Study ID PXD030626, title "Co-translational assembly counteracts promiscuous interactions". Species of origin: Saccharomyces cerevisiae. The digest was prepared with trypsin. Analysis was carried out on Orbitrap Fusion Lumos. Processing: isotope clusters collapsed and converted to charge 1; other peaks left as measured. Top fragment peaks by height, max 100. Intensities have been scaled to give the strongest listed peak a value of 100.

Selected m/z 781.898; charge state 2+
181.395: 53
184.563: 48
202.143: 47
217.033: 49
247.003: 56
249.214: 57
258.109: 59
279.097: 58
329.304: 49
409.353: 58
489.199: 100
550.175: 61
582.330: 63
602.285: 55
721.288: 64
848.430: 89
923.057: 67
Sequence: (-17.03)-QVYDLLINALM(+15.99)DR
Est. probability: 0.90
Elemental formula: C69H111N17O22S; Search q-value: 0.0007; Observed mass: 1561.781 Da; Residues the ladder does not order: Q1-D4, I7-R13
What each peak is: 489.20: b4; 602.29: b5; 848.43: y7